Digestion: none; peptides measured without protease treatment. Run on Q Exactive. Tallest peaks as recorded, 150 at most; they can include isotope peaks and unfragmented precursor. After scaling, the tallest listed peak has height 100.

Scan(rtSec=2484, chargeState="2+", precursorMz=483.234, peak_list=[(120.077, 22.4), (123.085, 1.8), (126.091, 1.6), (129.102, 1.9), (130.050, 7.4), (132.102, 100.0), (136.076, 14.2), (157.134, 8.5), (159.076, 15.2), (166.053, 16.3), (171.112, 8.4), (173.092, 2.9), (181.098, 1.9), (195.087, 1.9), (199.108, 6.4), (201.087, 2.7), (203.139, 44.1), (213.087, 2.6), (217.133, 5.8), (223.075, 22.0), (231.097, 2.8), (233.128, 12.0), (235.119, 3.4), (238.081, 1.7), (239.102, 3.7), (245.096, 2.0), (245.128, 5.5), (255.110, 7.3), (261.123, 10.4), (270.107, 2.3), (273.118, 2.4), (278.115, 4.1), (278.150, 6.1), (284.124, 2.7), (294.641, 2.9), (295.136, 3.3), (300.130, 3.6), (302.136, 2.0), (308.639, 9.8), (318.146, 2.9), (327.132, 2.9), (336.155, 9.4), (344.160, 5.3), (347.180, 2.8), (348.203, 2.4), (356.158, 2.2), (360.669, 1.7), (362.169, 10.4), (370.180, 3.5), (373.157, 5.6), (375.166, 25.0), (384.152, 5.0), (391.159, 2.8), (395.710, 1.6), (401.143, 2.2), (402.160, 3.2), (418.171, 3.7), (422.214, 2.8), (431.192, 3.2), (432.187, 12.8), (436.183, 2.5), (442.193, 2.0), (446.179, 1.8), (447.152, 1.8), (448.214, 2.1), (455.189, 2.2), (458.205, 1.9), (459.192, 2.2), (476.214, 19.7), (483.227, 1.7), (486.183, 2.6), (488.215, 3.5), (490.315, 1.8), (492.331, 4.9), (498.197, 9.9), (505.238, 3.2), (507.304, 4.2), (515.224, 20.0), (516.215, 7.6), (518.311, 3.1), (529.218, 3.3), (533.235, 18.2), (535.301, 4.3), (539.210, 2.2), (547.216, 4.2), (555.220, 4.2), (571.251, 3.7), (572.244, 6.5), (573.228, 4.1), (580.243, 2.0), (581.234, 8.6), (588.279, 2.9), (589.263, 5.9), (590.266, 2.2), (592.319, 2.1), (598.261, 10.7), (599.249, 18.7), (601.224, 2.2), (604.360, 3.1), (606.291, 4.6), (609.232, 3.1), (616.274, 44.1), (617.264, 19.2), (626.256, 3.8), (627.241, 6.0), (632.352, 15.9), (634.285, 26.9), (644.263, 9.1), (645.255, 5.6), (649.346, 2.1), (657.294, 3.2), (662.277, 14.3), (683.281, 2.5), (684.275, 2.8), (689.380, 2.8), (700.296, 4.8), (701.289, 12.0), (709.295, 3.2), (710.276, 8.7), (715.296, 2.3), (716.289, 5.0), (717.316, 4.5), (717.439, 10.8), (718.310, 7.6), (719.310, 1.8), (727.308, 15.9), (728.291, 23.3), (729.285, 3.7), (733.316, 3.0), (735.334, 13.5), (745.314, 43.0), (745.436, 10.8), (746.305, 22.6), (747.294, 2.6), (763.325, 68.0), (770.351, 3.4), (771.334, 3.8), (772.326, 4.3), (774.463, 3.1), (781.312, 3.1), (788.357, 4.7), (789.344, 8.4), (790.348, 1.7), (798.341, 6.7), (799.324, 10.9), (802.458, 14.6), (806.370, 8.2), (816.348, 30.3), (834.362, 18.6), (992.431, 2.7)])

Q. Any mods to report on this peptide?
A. None.

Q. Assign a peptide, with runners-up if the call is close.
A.
1) TPYNGTEAL | high

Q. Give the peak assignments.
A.
132.102  y1
136.076  imm. Y
159.076  GT internal
171.112  a2
173.092  EA-CO internal
181.098  b2-H2O
199.108  b2
201.087  EA internal
203.139  y2
213.087  TE-H2O internal
231.097  TE internal
233.128  PY-CO internal
255.110  NGT-H2O internal
261.123  PY internal
273.118  NGT internal
278.115  YN internal
284.124  TEA-H2O internal
302.136  TEA internal
344.160  b3-H2O
362.169  b3
375.166  PYN internal
402.160  NGTE internal
432.187  PYNG internal
436.183  YNGT internal
458.205  b4-H2O
459.192  b4-NH3
476.214  b4
505.238  a5
515.224  b5-H2O
533.235  b5
606.291  a6
616.274  b6-H2O
634.285  b6
662.277  PYNGTE internal
735.334  a7
745.314  b7-H2O
746.305  b7-NH3
763.325  b7
806.370  a8
816.348  b8-H2O
834.362  b8